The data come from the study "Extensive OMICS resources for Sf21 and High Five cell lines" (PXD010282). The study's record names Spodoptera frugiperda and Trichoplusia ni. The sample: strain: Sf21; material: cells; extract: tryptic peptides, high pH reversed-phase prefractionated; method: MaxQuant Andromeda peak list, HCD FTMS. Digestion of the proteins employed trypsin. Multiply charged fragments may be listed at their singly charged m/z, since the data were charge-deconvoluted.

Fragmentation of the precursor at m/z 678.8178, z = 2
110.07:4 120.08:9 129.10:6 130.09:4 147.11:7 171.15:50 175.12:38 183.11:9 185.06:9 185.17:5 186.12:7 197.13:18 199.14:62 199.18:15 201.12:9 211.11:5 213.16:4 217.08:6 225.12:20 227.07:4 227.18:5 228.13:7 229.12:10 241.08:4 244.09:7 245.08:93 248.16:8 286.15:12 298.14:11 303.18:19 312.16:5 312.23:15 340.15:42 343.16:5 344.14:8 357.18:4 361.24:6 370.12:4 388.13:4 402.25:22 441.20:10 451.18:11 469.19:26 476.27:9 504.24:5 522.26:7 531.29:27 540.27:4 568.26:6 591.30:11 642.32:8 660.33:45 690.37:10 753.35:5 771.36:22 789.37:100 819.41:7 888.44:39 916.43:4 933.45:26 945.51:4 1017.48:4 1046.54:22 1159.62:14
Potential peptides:
  [-17.0265]-QLDEVEEEVQR, probability 0.99
PTMs: cyclisation to pyroglutamate on the N-terminus
Formula: C56H89N15O24
Theoretical neutral mass: 1355.6205 Da
Precursor error: +0.4 ppm
Precursor neutral mass: 1355.621 Da
Residues the ladder does not order: Q1-L2
Matched peaks:
ion	m/z
y1	175.12
y2	303.18
y3	402.25
y4	531.29
y5	660.33
y6	789.37
y7	888.44
y8	1017.48
b2	225.12
b3	340.15
b4	469.19
b5	568.26
y2-NH3	286.15
y5-H2O	642.32
y6-H2O	771.36
b4-H2O	451.18
a2	197.13
a3	312.16
a5	540.27
internal LD-CO	201.12
internal DE-CO	217.08
internal DE-H2O	227.07
internal VQ	228.13
internal LD	229.12
internal DE	245.08
internal DEV	344.14
internal EVQ	357.18
internal EEE-H2O	370.12
internal EEE	388.13